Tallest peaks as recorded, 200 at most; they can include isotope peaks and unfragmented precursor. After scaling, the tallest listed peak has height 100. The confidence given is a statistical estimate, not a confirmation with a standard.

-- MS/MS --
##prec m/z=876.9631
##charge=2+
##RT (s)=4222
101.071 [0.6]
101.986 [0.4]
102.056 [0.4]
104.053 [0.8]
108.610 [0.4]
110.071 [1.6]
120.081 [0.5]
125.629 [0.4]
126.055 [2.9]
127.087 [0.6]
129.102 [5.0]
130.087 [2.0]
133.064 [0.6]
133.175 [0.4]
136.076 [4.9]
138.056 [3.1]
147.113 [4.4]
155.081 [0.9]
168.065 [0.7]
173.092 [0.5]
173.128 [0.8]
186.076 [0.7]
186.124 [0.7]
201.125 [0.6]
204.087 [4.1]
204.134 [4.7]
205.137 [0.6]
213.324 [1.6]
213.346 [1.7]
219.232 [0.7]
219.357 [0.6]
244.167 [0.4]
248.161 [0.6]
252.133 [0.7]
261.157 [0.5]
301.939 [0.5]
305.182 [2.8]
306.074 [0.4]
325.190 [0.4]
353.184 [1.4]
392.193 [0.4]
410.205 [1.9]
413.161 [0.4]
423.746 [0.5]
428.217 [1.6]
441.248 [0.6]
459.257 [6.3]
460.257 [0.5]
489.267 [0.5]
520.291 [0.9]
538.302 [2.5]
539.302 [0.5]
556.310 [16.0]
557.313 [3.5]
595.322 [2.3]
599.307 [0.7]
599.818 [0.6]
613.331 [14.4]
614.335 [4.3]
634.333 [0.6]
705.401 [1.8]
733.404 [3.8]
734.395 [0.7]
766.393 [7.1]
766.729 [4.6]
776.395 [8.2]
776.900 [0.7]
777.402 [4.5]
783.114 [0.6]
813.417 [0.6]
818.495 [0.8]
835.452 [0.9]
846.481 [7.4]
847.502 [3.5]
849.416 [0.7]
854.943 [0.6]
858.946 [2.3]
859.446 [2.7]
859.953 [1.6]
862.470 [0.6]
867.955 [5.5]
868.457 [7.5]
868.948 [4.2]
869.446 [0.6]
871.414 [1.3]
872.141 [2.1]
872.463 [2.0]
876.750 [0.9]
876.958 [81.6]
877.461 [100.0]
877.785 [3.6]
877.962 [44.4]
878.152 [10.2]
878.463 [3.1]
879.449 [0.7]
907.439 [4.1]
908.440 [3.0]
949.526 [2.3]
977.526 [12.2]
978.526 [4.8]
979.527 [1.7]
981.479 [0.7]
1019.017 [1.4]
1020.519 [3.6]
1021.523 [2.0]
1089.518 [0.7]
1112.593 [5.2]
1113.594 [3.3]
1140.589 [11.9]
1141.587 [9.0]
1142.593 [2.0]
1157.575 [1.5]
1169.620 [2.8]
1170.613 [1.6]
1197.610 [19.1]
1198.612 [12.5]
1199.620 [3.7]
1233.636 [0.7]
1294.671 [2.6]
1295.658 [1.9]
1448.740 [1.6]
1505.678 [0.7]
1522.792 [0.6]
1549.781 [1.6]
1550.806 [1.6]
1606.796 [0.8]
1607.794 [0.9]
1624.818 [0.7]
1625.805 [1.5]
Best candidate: SLYRNVLMYGPPGTGK - 99%
Mods: none
Formula: C79H125N21O22S
Precursor mass error: +5.0 ppm
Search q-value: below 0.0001
Species: Mus musculus
Observed mass: 1751.912 Da
Peak labels: immonium M at 104.053; internal-GP-28 at 127.087; y1-18 at 129.102; y1-17 at 130.087; immonium Y at 136.076; y1 at 147.113; internal-GP at 155.081; a2 at 173.128; y2-18 at 186.124; b2 at 201.125; y2 at 204.134; y2 13C at 205.137; internal-GPP at 252.133; y3 at 305.182; internal-PPGT at 353.184; internal-PPGTG at 410.205; y5-18 at 441.248; y5 at 459.257; y5 13C at 460.257; b8^2 at 489.267; b4 at 520.291; y6-18 at 538.302; y6-18 13C at 539.302; y6 at 556.310; y6 13C at 557.313; y7-18 at 595.322; b10^2 at 599.307; y7 at 613.331; y7 13C at 614.335; b5 at 634.333; a6 at 705.401; b6 at 733.404; b14-18^2 at 766.393; y8 at 776.395; y8 13C at 777.402; a7 at 818.495; b7 at 846.481; p-18^2 at 867.955; p-17^2 at 868.457; p^2 at 876.958; p^2 13C at 877.461; p^2 13C2 at 877.962; p^2 13C3 at 878.463; y9 at 907.439; y9 13C at 908.440; a8 at 949.526; b8 at 977.526; b8 13C at 978.526; b8 13C2 at 979.527; y10 at 1020.519; y10 13C at 1021.523; a9 at 1112.593; a9 13C at 1113.594; b9 at 1140.589; b9 13C at 1141.587; b9 13C2 at 1142.593; a10 at 1169.620; b10 at 1197.610; b10 13C at 1198.612; b10 13C2 at 1199.620; y12 at 1233.636; b11 at 1294.671; b13 at 1448.740; b14 at 1549.781; b15 at 1606.796; b15 13C at 1607.794

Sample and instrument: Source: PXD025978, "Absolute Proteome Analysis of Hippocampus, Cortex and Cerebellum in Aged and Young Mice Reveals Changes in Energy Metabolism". The sample material stems from Mus musculus. The sample: strain: C57BL/10J; extract: SDS lysate, MED FASP LysC and trypsin digest. Peptides were produced with trypsin as the protease. Fragmentation was carried out by HCD, with Q Exactive HF as the instrument.